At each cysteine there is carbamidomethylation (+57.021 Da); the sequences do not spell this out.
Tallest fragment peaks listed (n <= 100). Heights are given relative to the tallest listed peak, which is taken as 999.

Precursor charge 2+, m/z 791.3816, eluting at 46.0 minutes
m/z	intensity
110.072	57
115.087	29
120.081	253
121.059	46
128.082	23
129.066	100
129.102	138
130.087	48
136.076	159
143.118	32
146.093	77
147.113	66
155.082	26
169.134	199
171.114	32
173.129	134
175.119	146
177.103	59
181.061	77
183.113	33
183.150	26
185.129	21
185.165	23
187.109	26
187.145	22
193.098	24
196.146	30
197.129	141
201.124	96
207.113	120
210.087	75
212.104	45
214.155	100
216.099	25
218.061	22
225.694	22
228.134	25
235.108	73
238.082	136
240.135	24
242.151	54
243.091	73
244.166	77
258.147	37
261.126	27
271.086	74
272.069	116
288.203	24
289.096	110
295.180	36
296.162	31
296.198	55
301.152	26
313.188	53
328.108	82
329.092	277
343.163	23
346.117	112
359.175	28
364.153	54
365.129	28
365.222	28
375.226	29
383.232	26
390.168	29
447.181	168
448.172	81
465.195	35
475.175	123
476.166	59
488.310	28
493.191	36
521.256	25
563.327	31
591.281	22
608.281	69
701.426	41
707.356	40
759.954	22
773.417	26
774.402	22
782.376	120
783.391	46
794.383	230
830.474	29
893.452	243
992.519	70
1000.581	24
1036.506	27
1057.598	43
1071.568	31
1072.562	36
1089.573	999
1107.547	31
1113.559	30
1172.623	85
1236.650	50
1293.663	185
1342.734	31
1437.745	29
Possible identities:
  QCGFPVVSVSQSMR (very high)
PTMs: only the fixed ones; Monoisotopic mass: 1580.7439 Da; Precursor mass error: +3.0 ppm; Cleavages seen: 10 of 13; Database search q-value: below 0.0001; Organism: Streptomyces peucetius; Precursor neutral mass: 1580.749 Da
Matched peaks: 175.119 (y1); 521.256 (y4); 608.281 (y5); 707.356 (y6); 794.383 (y7); 893.452 (y8); 992.519 (y9); 1089.573 (y10); 1236.650 (y11); 1293.663 (y12); 289.096 (b2); 346.117 (b3); 493.191 (b4); 1071.568 (y10-H2O); 271.086 (b2-H2O); 272.069 (b2-NH3); 328.108 (b3-H2O); 329.092 (b3-NH3); 475.175 (b4-H2O); 465.195 (a4); 782.376 (p-H2O^2); 169.134 (PV-CO internal); 187.109 (VS internal); 197.129 (PV internal); 216.099 (SQ internal); 218.061 (CG internal); 296.198 (PVV internal); 365.129 (CGF internal); 383.232 (PVVS internal); 120.081 (imm(F))

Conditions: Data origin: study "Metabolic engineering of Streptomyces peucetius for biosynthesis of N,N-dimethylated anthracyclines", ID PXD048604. The sample was obtained from Streptomyces peucetius subsp. caesius. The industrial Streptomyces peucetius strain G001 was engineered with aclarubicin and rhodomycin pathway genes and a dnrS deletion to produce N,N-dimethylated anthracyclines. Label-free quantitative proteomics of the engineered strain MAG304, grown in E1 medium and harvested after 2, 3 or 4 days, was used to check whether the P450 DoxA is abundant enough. Peptides were generated by digestion with trypsin. Peptides were fragmented with HCD and the spectra were recorded on Q Exactive HF.